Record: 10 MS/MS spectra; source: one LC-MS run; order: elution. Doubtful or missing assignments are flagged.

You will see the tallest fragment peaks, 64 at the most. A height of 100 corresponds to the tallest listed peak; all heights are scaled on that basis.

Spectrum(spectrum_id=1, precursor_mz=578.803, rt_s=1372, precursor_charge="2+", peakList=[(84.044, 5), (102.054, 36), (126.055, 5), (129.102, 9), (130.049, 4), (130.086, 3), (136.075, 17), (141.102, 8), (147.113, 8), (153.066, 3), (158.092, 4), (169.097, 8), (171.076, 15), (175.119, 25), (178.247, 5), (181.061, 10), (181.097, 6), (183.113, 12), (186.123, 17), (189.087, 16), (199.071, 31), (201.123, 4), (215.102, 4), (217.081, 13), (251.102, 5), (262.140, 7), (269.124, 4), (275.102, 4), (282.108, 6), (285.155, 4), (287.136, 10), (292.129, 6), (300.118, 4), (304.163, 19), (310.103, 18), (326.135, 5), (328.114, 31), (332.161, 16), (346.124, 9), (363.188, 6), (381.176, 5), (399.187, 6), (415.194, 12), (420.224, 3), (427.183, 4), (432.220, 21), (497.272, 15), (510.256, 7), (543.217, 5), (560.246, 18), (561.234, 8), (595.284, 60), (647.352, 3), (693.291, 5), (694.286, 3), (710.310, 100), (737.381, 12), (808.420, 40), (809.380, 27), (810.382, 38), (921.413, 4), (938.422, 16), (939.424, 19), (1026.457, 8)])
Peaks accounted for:
147.113,y1 +K
262.140,y2 +D
363.188,y3 +T
510.256,y4 +F
737.381,y7 +GAV
808.420,y8 +A
497.272,y9++ +K[Carbamidomethyl]
420.224,b3 +YK[Carbamidomethyl]A
647.352,b6 +GAV
129.102,y1-H2O
130.086,y1-NH3
332.161,b2-NH3
136.075,imm. Y
Putative peptide: YK[Carbamidomethyl]AGAVFTDK (0.40); else none of these (0.60)

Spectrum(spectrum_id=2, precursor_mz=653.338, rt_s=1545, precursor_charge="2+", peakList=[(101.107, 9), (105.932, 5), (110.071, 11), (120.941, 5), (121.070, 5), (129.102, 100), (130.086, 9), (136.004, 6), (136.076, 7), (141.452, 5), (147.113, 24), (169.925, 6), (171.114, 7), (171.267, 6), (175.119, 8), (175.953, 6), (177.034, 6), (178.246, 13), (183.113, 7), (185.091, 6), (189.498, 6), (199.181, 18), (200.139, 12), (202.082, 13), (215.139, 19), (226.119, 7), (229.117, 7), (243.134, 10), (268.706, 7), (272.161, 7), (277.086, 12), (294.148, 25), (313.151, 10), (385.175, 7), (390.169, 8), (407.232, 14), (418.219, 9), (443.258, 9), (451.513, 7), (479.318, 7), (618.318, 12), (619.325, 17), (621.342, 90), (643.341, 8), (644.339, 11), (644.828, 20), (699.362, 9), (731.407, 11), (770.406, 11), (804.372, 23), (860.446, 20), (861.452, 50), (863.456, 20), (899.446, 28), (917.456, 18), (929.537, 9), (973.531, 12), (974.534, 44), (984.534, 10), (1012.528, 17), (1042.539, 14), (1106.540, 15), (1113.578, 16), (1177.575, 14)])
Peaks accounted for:
147.113,y1 +K
294.148,y2 +M[Oxidation]
407.232,y3 +I
863.456,y7
1106.540,y9 +NE
1177.575,y10 +A
200.139,b2 +KA
699.362,b6
770.406,b7 +A
899.446,b8 +E
1012.528,b9 +I
129.102,y1-H2O
130.086,y1-NH3
1042.539,y9-CH4SO
1113.578,y10-CH4SO
183.113,b2-NH3
101.107,a1
984.534,a9
621.342,parent-CH4SO++
644.339,parent-H2O++
644.828,parent-NH3++
390.169,internal EIM[Oxidation]
Putative peptide: KANELE[Methyl]AEIM[Oxidation]K (0.85); else none of these (0.15)
Share of listed intensity explained: 50%
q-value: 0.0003

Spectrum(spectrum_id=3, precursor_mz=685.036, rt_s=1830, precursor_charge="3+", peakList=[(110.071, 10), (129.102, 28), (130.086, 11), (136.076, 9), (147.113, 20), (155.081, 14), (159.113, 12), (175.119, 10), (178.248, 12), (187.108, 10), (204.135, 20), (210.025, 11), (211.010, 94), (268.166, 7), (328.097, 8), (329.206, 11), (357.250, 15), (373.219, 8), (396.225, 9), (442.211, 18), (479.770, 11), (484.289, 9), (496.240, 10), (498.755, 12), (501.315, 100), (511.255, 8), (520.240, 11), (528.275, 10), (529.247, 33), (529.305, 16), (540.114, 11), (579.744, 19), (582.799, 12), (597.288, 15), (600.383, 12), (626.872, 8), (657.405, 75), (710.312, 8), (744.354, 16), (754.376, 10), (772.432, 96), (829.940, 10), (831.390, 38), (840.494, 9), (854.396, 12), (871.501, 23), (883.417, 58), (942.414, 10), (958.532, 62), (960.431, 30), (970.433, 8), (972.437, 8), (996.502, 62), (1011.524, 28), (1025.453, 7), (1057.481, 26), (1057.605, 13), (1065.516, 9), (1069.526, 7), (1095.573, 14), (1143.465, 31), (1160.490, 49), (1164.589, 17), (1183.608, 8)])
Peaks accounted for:
147.113,y1 +K
501.315,y4 +PTR
600.383,y5 +V
657.405,y6 +G
329.206,y6++
772.432,y7 +D
871.501,y8 +V
958.532,y9 +S
479.770,y9++
1057.605,y10 +V
529.305,y10++
155.081,b2 +[Delta:H(2)C(2)]-AG
268.166,b3 +L
396.225,b4 +Q
511.255,b5 +D
754.376,b7 +KD
883.417,b8 +E
442.211,b8++
996.502,b9 +I
498.755,b9++
1095.573,b10 +V
129.102,y1-H2O
130.086,y1-NH3
484.289,y4-NH3
1164.589,b11-H2O
582.799,b11-H2O++
159.113,internal VS-CO
187.108,internal VS
Putative peptide: [Delta:H(2)C(2)]-AGLQDKDEIVSVDGVPTRK (0.80); else none of these (0.20)

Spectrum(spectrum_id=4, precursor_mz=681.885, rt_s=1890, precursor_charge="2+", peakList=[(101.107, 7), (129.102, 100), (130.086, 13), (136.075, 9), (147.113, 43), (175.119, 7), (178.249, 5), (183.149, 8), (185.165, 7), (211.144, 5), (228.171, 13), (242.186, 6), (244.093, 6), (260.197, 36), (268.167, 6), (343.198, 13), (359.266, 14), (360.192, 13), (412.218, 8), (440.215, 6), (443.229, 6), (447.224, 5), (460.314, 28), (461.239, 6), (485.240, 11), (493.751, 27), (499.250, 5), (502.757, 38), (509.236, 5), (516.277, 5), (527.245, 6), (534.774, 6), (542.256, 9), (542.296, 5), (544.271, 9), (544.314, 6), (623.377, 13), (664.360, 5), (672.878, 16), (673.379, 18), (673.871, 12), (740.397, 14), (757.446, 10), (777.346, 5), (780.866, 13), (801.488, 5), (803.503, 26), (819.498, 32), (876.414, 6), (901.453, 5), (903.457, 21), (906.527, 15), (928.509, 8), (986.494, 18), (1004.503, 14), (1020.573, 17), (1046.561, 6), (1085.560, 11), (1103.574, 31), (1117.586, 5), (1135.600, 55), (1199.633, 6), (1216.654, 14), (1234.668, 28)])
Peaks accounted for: none made
Putative peptide: unassigned

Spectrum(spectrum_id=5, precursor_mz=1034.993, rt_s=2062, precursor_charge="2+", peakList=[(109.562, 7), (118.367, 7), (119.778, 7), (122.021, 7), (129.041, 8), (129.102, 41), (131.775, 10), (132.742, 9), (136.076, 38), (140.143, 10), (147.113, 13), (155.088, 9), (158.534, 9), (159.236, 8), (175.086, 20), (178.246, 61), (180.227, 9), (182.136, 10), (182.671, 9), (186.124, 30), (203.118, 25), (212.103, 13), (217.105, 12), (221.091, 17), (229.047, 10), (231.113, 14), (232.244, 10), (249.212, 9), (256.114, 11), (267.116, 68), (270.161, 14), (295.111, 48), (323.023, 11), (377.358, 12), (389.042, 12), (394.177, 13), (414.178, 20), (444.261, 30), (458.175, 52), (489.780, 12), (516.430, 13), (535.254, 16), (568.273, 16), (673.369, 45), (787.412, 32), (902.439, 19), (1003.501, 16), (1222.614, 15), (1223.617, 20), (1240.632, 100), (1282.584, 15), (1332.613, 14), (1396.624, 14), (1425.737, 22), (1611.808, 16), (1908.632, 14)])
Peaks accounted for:
147.113,y1 +K
673.369,y5
787.412,y6 +N
902.439,y7 +D
1240.632,y10 +PQL
1425.737,y12 +GK
1611.808,y14 +GE
295.111,b2 +M[Oxidation]F
458.175,b3 +Y
1282.584,b11
1396.624,b12 +N
129.102,y1-H2O
444.261,y3-H2O
1222.614,y10-H2O
1223.617,y10-NH3
231.113,b2-CH4SO
394.177,b3-CH4SO
267.116,a2
186.124,internal GK
212.103,internal NP
221.091,internal YG
414.178,internal PNW[Oxidation]
568.273,internal PQLDN
136.076,imm. Y
Putative peptide: M[Oxidation]FYGEGKPQLDNPNW[Oxidation]LK (0.70); else none of these (0.30)

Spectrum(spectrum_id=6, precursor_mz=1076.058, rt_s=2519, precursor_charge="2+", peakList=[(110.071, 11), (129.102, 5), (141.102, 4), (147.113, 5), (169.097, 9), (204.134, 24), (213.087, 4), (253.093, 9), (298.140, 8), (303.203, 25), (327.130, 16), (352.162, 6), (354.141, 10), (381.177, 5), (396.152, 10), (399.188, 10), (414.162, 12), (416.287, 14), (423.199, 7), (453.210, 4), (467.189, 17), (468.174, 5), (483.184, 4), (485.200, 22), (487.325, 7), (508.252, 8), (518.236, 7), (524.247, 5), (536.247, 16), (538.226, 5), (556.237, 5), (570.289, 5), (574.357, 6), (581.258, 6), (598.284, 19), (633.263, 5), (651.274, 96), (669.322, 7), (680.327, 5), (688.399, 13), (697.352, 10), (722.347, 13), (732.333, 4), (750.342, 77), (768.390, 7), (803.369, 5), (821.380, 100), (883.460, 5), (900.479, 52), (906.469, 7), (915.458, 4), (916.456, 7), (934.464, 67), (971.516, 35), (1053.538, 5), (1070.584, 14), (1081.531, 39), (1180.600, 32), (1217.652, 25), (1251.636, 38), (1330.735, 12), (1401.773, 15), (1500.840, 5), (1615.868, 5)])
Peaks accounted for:
147.113,y1 +K
204.134,y2 +G
303.203,y3 +V
416.287,y4 +I
487.325,y5 +A
574.357,y6 +S
688.399,y7 +N
900.479,y9 +PD
971.516,y10 +A
1070.584,y11 +V
1217.652,y12 +F
1330.735,y13 +I
1401.773,y14 +A
1500.840,y15 +V
1615.868,y16 +D
169.097,b2 +[Delta:H(2)C(2)]-AA
298.140,b3 +E
399.188,b4 +T
536.247,b5 +H
651.274,b6 +D
750.342,b7 +V
821.380,b8 +A
934.464,b9 +I
1081.531,b10 +F
1180.600,b11 +V
1251.636,b12 +A
129.102,y1-H2O
883.460,y9-NH3
381.177,b4-H2O
518.236,b5-H2O
633.263,b6-H2O
732.333,b7-H2O
803.369,b8-H2O
916.456,b9-H2O
141.102,a2
508.252,a5
722.347,a7
906.469,a9
1053.538,a10
213.087,internal PD
253.093,internal HD
327.130,internal PDN
352.162,internal HDV
354.141,internal THD
414.162,internal PDNS
423.199,internal HDVA
453.210,internal THDV
483.184,internal ETHD
485.200,internal PDNSA
598.284,internal PDNSAI
110.071,imm. H
Putative peptide: [Delta:H(2)C(2)]-AAETHDVAIFVAPDNSAIVGK (0.90)
Share of listed intensity explained: 91%
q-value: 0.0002

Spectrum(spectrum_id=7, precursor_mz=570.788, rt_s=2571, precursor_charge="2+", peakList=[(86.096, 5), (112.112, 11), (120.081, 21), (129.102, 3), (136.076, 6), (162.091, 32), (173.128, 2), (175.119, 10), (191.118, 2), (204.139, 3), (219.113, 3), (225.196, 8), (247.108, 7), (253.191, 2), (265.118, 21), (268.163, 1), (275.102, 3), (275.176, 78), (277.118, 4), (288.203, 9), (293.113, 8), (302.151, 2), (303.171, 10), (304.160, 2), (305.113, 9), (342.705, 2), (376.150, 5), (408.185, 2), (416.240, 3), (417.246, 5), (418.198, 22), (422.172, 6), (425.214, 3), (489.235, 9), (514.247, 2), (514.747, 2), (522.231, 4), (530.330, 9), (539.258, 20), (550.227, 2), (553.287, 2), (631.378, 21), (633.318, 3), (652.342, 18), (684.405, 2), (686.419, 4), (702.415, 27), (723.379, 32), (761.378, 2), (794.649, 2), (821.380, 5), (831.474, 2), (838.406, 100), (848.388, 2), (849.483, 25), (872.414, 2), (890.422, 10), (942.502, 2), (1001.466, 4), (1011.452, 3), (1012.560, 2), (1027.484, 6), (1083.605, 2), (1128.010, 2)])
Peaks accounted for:
175.119,y1 +R
425.214,y3 +SY
539.258,y4 +N
652.342,y5 +I
723.379,y6 +A
838.406,y7 +D
1001.466,y8 +Y
303.171,b2 +[Delta:H(2)C(2)]-LY
418.198,b3 +D
489.235,b4 +A
408.185,y3-NH3
522.231,y4-NH3
821.380,y7-NH3
112.112,a1
275.176,a2
86.096,imm. L/I
136.076,imm. Y
Putative peptide: [Delta:H(2)C(2)]-LYDAINSYR (0.75); else none of these (0.25)

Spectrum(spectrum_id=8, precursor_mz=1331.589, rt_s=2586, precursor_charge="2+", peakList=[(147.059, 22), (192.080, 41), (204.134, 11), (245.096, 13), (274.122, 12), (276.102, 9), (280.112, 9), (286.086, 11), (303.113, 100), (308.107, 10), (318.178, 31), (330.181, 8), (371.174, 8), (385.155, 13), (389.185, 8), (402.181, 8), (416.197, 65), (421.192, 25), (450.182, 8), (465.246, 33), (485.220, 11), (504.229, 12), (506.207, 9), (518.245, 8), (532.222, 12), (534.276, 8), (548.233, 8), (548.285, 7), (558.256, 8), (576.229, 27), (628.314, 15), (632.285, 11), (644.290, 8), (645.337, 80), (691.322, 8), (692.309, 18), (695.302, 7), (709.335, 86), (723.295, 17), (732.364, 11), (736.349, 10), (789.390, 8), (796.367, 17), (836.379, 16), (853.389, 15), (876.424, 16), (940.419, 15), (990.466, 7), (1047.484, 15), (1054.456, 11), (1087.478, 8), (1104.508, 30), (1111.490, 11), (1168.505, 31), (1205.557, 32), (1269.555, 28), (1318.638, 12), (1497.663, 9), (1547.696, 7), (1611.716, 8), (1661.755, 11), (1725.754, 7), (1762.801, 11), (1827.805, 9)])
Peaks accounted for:
204.134,y2 +GK
318.178,y3 +N
465.246,y4 +F
709.335,y6 +PM[Oxidation]
796.367,y7 +S
853.389,y8 +G
940.419,y9 +S
1054.456,y10 +N
1111.490,y11 +G
1168.505,y12 +G
1269.555,y13 +T
1497.663,y15 +DI
1611.716,y16 +N
1725.754,y17 +N
303.113,b2 +[Carbamyl]-MQ
416.197,b3 +L
576.229,b4 +C[Carbamidomethyl]
723.295,b5 +F
836.379,b6 +L
548.285,y5-CH4SO
645.337,y6-CH4SO
692.309,y6-NH3
732.364,y7-CH4SO
789.390,y8-CH4SO
876.424,y9-CH4SO
990.466,y10-CH4SO
1047.484,y11-CH4SO
1104.508,y12-CH4SO
1205.557,y13-CH4SO
1318.638,y14-CH4SO
1661.755,y17-CH4SO
1762.801,y18-CH4SO
286.086,b2-NH3
147.059,a1
548.233,a4
695.302,a5
245.096,internal PM[Oxidation]
274.122,internal LC[Carbamidomethyl]
280.112,internal C[Carbamidomethyl]F-CO
308.107,internal C[Carbamidomethyl]F
402.181,internal QLC[Carbamidomethyl]
421.192,internal LC[Carbamidomethyl]F
506.207,internal PM[Oxidation]FN
534.276,internal LC[Carbamidomethyl]FL
Putative peptide: [Carbamyl]-MQLC[Carbamidomethyl]FLTNNDITGGNSGSPM[Oxidation]FNGK (0.85); else none of these (0.15)
Share of listed intensity explained: 81%
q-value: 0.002

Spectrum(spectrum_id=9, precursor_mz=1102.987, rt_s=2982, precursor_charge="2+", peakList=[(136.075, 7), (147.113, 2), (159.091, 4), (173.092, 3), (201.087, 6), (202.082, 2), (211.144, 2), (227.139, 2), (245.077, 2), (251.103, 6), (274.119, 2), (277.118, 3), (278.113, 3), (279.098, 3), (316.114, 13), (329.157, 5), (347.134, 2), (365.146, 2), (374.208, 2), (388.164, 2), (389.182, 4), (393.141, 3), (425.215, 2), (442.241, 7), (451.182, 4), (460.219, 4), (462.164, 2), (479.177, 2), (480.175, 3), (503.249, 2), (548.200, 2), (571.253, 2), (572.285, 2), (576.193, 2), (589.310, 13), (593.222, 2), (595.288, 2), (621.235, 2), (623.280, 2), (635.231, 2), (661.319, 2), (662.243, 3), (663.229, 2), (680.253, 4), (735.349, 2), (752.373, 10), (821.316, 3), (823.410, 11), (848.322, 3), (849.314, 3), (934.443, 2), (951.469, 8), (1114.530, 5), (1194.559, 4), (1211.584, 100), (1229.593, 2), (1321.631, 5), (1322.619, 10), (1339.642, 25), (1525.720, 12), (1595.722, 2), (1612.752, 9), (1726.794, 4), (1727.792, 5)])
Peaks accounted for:
329.157,y3 +D[Dehydrated]GR
442.241,y4 +L
589.310,y5 +F
752.373,y6 +Y
823.410,y7 +A
951.469,y8 +Q
1114.530,y9 +Y
1211.584,y10 +P
1339.642,y11 +Q
1525.720,y12 +W
1612.752,y13 +S
1726.794,y14 +N
201.087,b2 +AE
316.114,b3 +D
479.177,b4 +Y
593.222,b5 +N
680.253,b6 +S
425.215,y4-NH3
572.285,y5-NH3
735.349,y6-NH3
934.443,y8-NH3
1194.559,y10-NH3
1321.631,y11-H2O
1322.619,y11-NH3
661.319,y11-H2O++
1595.722,y13-NH3
576.193,b5-NH3
662.243,b6-H2O
663.229,b6-NH3
848.322,b7-H2O
173.092,a2
451.182,a4
202.082,internal NS
245.077,internal ED
251.103,internal DY-CO
274.119,internal SW
278.113,internal YN
279.098,internal DY
347.134,internal YNS-H2O
365.146,internal YNS
388.164,internal NSW
389.182,internal QPY
393.141,internal DYN
460.219,internal PYQA
480.175,internal DYNS
623.280,internal PYQAY
136.075,imm. Y
159.091,imm. W
1727.792,y14 M+1
Putative peptide: AEDYNSWQPYQAYFLD[Dehydrated]GR (0.85); else none of these (0.15)
Share of listed intensity explained: 92%
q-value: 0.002

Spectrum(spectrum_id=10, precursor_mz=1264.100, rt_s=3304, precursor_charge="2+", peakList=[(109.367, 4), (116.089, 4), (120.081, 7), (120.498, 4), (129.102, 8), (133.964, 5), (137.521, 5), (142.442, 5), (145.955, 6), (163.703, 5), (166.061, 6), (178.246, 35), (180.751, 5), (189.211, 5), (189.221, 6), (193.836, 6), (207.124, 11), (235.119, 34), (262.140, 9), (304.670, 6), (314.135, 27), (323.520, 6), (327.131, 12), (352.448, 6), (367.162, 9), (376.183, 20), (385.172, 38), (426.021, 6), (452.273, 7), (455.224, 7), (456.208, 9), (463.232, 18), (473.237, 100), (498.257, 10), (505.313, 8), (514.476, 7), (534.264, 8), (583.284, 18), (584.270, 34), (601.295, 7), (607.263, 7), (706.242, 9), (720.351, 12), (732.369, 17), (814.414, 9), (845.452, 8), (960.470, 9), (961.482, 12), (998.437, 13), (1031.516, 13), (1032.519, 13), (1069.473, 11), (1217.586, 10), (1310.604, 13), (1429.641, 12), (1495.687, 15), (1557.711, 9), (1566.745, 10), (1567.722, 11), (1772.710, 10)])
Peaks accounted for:
262.140,y2 +DK
376.183,y3 +N
473.237,y4 +P
601.295,y5 +Q
814.414,y7 +NV
961.482,y8 +F
1032.519,y9 +A
1310.604,y11 +YD
1567.722,y13 +AW
732.369,b7
845.452,b8 +I
1031.516,b10 +DA
1217.586,b11 +W
1495.687,b13 +YD
1566.745,b14 +A
129.102,y1-H2O
455.224,y4-H2O
456.208,y4-NH3
583.284,y5-H2O
584.270,y5-NH3
207.124,internal PH-CO
235.119,internal PH
327.131,internal PND
463.232,internal PHID
534.264,internal PHIDA
720.351,internal PHIDAW
120.081,imm. F
Putative peptide: [Carbamyl]-VNGALPHIDAWYDAFNVQPNDK (0.75); else none of these (0.25)

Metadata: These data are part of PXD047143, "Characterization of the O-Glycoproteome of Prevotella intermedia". The origin of the sample is Prevotella intermedia ATCC 25611 = DSM 20706. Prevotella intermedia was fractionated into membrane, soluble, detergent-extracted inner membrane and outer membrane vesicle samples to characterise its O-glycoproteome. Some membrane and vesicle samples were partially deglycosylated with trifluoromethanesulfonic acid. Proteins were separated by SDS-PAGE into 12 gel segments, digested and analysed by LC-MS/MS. Recorded for this sample: strain: ATCC 25611. Proteolysis: trypsin. Which instrument? Orbitrap Fusion Lumos.